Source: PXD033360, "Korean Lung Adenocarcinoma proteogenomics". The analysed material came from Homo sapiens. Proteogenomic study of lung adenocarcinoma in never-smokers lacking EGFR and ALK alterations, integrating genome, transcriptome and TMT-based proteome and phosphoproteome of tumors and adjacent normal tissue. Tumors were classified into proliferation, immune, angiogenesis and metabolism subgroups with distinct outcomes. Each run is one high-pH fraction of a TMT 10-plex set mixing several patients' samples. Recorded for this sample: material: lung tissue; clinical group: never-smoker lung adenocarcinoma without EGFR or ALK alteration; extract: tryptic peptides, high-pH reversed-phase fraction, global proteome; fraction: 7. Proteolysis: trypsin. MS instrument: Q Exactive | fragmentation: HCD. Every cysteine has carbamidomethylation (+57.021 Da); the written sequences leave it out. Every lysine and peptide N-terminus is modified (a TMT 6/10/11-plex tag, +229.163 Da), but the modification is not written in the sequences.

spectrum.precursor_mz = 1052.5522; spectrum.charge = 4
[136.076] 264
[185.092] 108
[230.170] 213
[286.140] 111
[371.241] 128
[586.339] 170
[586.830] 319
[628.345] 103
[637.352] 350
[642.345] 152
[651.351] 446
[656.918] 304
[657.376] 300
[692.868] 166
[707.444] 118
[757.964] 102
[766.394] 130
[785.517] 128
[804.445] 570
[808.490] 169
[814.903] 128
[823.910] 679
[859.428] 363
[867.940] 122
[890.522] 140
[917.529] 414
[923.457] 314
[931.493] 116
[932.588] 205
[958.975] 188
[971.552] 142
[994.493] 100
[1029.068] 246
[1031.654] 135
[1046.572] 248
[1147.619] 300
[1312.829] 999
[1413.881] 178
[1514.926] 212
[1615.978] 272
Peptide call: INEAFIEM(ox)ATTEDAQAAVDYYTTTPALVFGKPVR
Match confidence: 0.90
Could also be: n/a
Mods: oxidation on M8
Formula: C184[13C]8H298N42[15N]2O59S
Calculated monoisotopic mass: 4206.1601 Da
Error: +4.7 ppm
Matched intensity: 57%
Protein: Matrin-3 (MATR3, P43243)
Location: 434-467
Taxon: Homo sapiens
Observed mass: 4206.180 Da
Order not shown by the fragments: I1-E3, M8-V18, P25-L27, G30-K31, P32-R34
Peak identities:
136.076 Y immonium
230.170 whole tag
286.140 AVD internal
371.241 y_3
586.339 b_3
656.918 y_10^2
657.376 b_4
707.444 y_11^2
757.964 y_12^2
785.517 y_5
804.445 b_5
808.490 y_13^2
917.529 b_6
932.588 y_6
971.552 y_15^2
1029.068 y_16^2
1031.654 y_7
1046.572 b_7
1312.829 y_10
1413.881 y_11
1514.926 y_12
1615.978 y_13